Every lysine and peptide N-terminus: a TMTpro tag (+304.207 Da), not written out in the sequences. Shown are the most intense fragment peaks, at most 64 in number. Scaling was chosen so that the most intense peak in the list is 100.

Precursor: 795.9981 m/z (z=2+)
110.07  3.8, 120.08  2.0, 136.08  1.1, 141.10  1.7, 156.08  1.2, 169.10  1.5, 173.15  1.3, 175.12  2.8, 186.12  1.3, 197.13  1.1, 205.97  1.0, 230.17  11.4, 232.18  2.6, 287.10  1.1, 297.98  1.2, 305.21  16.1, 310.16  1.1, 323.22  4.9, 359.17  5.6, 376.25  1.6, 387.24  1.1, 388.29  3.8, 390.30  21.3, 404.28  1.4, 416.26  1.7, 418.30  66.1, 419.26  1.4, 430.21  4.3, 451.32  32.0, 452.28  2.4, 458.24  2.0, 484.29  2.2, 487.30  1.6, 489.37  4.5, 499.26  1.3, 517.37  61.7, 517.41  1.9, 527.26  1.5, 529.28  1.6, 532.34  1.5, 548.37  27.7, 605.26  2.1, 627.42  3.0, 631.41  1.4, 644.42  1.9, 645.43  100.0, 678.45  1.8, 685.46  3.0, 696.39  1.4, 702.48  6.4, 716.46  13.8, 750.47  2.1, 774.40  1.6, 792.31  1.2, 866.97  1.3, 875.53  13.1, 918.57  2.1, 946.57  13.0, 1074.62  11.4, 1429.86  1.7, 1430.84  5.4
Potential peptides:
1) IVPAW(kyn)APPK - probable
Explained intensity: 82%; Source protein: Large ribosomal subunit protein mL45 (Mrpl45, Q9D0Q7); Residues: 265-273; Protein's organism: Mus musculus; Neutral mass: 1589.982 Da; Residues the ladder does not order: P3-A4
Explained peaks: 645.43 [y3]; 418.30 [b1]; 517.37 [b2]; 451.32 [y1]; 548.37 [y2]; 390.30 [a1]; 305.21 [intact tag]; 716.46 [y4]; 875.53 [b5]; 946.57 [b6]; 1074.62 [y7]; 359.17 [internal PAW(kyn)]; 489.37 [a2]; 430.21 [internal PAW(kyn)A]; 685.46 [b4]; 627.42 [y3-H2O]; 918.57 [a6]; 458.24 [internal VPAW(kyn)]; 141.10 [internal PA-CO]; 169.10 [internal PA]; 527.26 [internal PAW(kyn)AP]; 197.13 [internal VP]

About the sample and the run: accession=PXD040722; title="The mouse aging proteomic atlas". Organism: Mus musculus. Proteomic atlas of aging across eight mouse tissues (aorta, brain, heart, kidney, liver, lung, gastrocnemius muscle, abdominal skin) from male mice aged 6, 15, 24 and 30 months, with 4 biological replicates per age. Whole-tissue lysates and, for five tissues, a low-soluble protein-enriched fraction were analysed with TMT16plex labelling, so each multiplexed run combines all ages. Sample conditions: strain: C57BL/6J; genotype: wild type; mixed in run: ages 6, 15, 24 and 30 months. The protease here was trypsin. Acquired on Orbitrap Fusion Lumos.